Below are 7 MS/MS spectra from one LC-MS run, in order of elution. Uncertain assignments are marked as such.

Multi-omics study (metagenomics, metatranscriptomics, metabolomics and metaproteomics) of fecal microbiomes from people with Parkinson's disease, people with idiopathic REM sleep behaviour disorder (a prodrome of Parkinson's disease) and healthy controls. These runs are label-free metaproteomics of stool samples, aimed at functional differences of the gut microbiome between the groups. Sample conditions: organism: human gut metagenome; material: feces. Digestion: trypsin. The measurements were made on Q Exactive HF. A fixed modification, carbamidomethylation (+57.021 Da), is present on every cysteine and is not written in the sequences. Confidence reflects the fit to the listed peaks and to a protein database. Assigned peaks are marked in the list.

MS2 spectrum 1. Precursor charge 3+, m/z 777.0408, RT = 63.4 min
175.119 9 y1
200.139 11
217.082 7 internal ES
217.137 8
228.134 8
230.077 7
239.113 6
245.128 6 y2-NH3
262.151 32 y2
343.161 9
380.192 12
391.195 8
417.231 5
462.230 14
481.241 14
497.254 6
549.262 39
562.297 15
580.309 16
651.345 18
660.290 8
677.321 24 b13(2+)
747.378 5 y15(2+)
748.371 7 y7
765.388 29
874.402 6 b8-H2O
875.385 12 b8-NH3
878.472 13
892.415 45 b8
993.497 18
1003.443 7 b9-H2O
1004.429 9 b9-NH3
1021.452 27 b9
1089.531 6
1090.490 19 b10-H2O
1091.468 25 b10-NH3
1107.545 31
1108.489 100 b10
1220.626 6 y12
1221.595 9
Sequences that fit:
- TMKNCVTGESSASKVSANVDSR with an M+1 precursor 75%

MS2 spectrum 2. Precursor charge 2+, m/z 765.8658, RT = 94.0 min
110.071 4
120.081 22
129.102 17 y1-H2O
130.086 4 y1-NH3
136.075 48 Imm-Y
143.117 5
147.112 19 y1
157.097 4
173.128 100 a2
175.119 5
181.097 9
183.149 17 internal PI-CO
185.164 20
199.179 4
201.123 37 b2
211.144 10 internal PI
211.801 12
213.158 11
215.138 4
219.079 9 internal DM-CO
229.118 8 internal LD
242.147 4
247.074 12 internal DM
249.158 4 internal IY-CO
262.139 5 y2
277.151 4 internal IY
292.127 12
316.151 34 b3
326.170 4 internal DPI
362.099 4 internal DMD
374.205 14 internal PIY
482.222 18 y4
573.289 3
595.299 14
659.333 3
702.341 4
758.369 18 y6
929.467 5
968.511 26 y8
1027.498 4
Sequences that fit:
- SLDMDPIYLGYDK with an M+1 precursor 99%
Elemental formula: C69H104N14O23S
Calculated mass: 1528.7119 Da
Explained intensity: 73%

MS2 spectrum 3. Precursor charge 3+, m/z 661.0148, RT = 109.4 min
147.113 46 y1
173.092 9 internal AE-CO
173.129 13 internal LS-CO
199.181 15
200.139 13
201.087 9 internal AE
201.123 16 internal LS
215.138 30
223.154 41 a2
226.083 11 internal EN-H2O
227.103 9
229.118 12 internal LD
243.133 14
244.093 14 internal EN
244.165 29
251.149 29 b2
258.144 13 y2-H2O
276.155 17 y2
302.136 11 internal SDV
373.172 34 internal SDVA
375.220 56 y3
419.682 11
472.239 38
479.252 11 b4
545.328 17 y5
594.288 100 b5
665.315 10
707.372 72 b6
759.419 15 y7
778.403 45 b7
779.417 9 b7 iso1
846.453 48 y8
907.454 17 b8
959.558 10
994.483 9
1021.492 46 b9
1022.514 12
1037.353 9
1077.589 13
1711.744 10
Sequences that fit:
- HILDDIAENLSDVAVVEK with an M+1 precursor 99%
Elemental formula: C86H142N22O31
Calculated mass: 1979.0211 Da
Explained intensity: 75%

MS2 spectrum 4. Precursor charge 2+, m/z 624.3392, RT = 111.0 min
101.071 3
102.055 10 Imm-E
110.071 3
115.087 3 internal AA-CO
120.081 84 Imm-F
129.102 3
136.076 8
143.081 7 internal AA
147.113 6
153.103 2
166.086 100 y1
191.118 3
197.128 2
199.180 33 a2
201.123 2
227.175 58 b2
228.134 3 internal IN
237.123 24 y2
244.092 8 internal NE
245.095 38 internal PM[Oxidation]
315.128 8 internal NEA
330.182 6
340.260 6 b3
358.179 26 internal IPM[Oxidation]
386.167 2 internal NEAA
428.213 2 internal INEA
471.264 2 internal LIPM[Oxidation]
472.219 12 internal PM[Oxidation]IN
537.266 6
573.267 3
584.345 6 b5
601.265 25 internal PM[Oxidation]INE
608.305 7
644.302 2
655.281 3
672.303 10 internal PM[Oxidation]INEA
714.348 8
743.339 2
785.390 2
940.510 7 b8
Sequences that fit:
- ILIPM[Oxidation]INEAAF 90%
- ILIP[Oxidation]MINEAAF 5%
The doubt is over which residue is modified.
Elemental formula: C58H94N12O16S
Calculated mass: 1246.6631 Da
Mass error: +0.6 ppm
Explained intensity: 87%

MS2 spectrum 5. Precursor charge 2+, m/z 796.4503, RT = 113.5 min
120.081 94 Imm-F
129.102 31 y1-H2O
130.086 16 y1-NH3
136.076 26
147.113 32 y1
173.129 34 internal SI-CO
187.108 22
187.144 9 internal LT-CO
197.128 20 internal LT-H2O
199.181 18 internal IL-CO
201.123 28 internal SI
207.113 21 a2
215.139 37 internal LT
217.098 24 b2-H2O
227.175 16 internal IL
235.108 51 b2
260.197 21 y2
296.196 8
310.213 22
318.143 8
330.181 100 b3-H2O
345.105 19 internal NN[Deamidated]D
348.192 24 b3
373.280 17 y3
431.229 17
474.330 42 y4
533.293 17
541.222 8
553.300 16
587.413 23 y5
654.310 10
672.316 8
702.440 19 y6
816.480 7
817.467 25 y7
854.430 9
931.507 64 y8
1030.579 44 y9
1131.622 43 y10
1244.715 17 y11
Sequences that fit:
- FSILTVNN[Deamidated]DITLLK 65%
- FSILTVN[Deamidated]NDITLLK 35%
The doubt is over which residue is modified.

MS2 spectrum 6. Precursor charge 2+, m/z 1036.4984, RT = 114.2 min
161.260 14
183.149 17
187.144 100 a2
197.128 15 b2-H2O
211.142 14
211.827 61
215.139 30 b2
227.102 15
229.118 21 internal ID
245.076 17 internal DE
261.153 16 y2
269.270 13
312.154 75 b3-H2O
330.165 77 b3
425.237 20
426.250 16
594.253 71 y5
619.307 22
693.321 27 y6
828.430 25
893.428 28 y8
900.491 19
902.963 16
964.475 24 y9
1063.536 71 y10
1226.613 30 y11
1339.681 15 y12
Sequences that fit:
- TIDADESLYVASIVSDMNK with an M+1 precursor 99%
Elemental formula: C88H143N21O34S
Calculated mass: 2069.9827 Da
Explained intensity: 71%

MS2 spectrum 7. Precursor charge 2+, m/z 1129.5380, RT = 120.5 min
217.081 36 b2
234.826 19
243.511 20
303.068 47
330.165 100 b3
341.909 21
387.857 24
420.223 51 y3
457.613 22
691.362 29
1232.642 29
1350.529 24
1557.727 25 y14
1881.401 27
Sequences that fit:
- TDLLEQAGYTIDDMTGISWK with an M+1 precursor 90%
Elemental formula: C99H153N23O35S
Calculated mass: 2256.0620 Da
Explained intensity: 45%